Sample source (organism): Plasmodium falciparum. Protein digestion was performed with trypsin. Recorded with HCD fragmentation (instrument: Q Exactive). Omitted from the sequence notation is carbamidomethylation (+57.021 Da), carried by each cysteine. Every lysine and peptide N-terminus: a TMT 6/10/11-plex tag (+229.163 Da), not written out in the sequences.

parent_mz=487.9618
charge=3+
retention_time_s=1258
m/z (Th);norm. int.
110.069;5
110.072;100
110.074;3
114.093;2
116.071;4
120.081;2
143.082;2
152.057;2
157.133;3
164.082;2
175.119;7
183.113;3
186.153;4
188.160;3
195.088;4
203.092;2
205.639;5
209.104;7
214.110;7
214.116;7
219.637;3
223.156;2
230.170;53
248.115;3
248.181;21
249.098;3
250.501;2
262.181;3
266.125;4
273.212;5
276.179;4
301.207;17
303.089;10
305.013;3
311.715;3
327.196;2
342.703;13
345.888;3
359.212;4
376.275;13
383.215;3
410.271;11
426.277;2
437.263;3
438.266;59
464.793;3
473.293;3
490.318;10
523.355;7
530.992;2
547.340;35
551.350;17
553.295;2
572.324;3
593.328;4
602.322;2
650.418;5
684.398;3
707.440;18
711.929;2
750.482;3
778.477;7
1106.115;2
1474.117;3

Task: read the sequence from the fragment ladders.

Charge 3+ and m/z 487.9618 put the neutral mass of the precursor at 1460.864 Da.

y ions in order from the C-terminus, measured from water plus a proton (19.018):
y1 376.275: +357.257 = K(+229.16)
y2 490.318: +114.043 = N
y3 547.340: +57.022 = G
y4 684.398: +137.058 = H
From: last y ion; to: whole peptide (MH+); difference: 777.47 = residues left unassigned

b-ion series, N-terminus onward, starting at 1.007 (a proton):
b1 301.207: +300.200 = A with the terminal +229.16
b2 438.266: +137.059 = H
b3 551.350: +113.084 = L/I
b4 650.418: +99.068 = V
b5 707.440: +57.022 = G
b6 778.477: +71.037 = A

The match is the peptide AHIVGAHGNK. Its calculated mass is 1460.862 Da. These steps cannot tell L from I.

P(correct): 99%
Peak labels:
m/z 110.072: imm(H)
m/z 195.088: internal HG
m/z 209.104: internal AH
m/z 219.637: b2++
m/z 230.170: intact tag
m/z 266.125: internal GAH
m/z 273.212: a1
m/z 276.179: b3++
m/z 301.207: b1
m/z 342.703: y4++
m/z 376.275: y1
m/z 410.271: a2
m/z 438.266: b2
m/z 473.293: y2-NH3
m/z 490.318: y2
m/z 523.355: a3
m/z 547.340: y3
m/z 551.350: b3
m/z 650.418: b4
m/z 684.398: y4
m/z 707.440: b5
m/z 750.482: a6
m/z 778.477: b6